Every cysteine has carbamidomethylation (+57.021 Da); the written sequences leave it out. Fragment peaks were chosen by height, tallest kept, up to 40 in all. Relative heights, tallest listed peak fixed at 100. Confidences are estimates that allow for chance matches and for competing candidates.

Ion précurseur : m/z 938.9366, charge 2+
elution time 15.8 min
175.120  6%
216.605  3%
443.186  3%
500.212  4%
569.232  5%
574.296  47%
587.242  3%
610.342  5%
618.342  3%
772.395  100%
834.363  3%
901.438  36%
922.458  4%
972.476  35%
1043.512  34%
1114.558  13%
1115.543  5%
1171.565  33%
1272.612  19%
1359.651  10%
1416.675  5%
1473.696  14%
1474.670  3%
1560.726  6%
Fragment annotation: 175.120: y1 +R; 574.296: y6; 772.395: y8 +PT; 901.438: y9 +E; 972.476: y10 +A; 1043.512: y11 +A; 1114.558: y12 +A; 1171.565: y13 +G; 1272.612: y14 +T; 1359.651: y15 +S; 1416.675: y16 +G; 1473.696: y17 +G; 1560.726: y18 +S; 834.363: b11; 443.186: b6-H2O; 500.212: b7-H2O; 587.242: b8-H2O
Match: SATGSGGSTGAAAEPTPGSGTR
Chance of being right: 99%
Not ruled out: nothing close
Mods: none
Theoretical neutral mass: 1875.8559 Da
Mass error: +1.5 ppm
Explained intensity: 93%
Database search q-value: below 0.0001
Organism: Frankia alni
Residues whose order the peaks leave open: S1-G4, P15-T16, P17-T21

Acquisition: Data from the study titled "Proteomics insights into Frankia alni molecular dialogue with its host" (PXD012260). The specimen is from Frankia alni ACN14a. Sample conditions: strain: ACN14a. The digesting enzyme was trypsin. The mass spectrometer was Q Exactive.